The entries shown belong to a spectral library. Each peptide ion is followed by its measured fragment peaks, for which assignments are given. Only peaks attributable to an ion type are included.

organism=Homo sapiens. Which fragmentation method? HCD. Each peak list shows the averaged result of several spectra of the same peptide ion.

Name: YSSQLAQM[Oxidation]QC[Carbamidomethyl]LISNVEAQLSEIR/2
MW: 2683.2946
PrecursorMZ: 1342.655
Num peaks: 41
101.071 44 imm Q
136.076 84 imm Y
175.120 238 y1+
200.103 29 internal AQ
216.098 90 internal SQ
223.109 50 a2+
251.104 49 b2+
276.102 87 internal QM[Oxidation]
285.121 37 internal SSQ-H2O
288.204 327 y2+
303.132 84 internal SSQ
320.125 32 b3-H2O+
329.183 36 internal SQL
404.161 35 internal QM[Oxidation]Q
416.216 46 internal SSQL
417.248 148 y3+
448.183 45 b4-H2O+
460.226 30 internal LAQM[Oxidation]
466.194 172 b4+
475.198 35 internal AQM[Oxidation]Q
487.254 87 y4-NH3+
504.280 509 y4+
551.284 98 a5+
561.270 48 b5-H2O+
579.281 114 b5+
617.365 392 y5+
650.318 94 b6+
745.423 354 y6+
761.349 43 b7-NH3+
778.377 123 b7+
816.465 553 y7+
925.407 43 b8+
945.505 559 y8+
1044.578 217 y9+
1141.589 31 y10-NH3+
1158.613 206 y10+
1228.630 45 y11-NH3+
1245.649 999 y11+
1358.732 289 y12+
1471.816 122 y13+
1631.851 110 y14+
Certainty: high, 99%

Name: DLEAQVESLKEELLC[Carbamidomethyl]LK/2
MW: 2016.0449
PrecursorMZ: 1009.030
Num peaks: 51
129.103 155 y1-H2O+
130.087 100 y1-NH3+
133.043 99 imm C(cam)
147.113 204 y1+
183.077 90 internal EA-H2O
200.103 199 internal AQ
201.088 83 internal EA
201.124 900 a2+
229.119 867 b2+
243.135 76 internal LE
246.128 145 internal LC[Carbamidomethyl]-CO
260.198 288 y2+
274.123 113 internal LC[Carbamidomethyl]
299.172 78 internal AQV
311.136 158 internal EAQ-H2O
329.146 211 internal EAQ
340.151 96 b3-H2O+
357.178 76 internal QVE
358.162 999 b3+
411.189 73 b4-H2O+
420.229 645 y3+
428.215 108 internal EAQV
429.199 645 b4+
500.275 58 internal LKEE
529.264 70 a5+
533.313 280 y4+
539.247 77 b5-H2O+
557.258 375 b5+
646.397 269 y5+
656.326 244 b6+
730.908 108 y12++
731.406 128 y12++ isotope
775.440 211 y6+
785.372 64 b7+
785.935 81 y13-H2O++
786.430 122 y13-NH3++
786.926 137 y13-NH3++ isotope
794.938 128 y13++
830.454 295 y14++
886.474 193 y7-H2O+
894.976 121 y15++
904.483 384 y7+
942.516 64 y16-H2O++
1000.523 128 prec-NH3++
1032.578 371 y8+
1145.669 139 y9+
1232.695 369 y10+
1343.729 96 y11-H2O+
1361.738 590 y11+
1371.666 90 b12+
1460.804 298 y12+
Certainty: high, 99%

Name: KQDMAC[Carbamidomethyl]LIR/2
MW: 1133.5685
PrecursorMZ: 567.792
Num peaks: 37
101.071 31 imm Q
101.108 38 a1+
158.093 16 y1-NH3+
175.119 186 y1+
239.151 110 b2-H2O+
240.135 119 b2-NH3+
244.093 21 internal QD
257.161 61 b2+
271.177 23 y2-NH3+
288.204 67 y2+
354.178 18 b3-H2O+
355.161 38 b3-NH3+
372.188 60 b3+
375.135 10 internal QDM
384.261 12 y3-NH3+
401.288 55 y3+
446.172 15 internal QDMA
478.144 13 internal DMAC[Carbamidomethyl]
494.739 95 y8-H2O++
503.229 15 b4+
503.744 15 y8++
544.291 17 y4-NH3+
558.790 26 prec-H2O++
559.279 271 prec-NH3++
561.319 119 y4+
574.266 15 b5+
632.356 212 y5+
734.300 17 b6+
763.397 400 y6+
830.355 10 b7-NH3+
847.382 33 b7+
861.397 24 y7-NH3+
878.424 999 y7+
960.469 20 b8+
988.473 42 y8-H2O+
989.457 155 y8-NH3+
1006.482 833 y8+
Certainty: high, 99%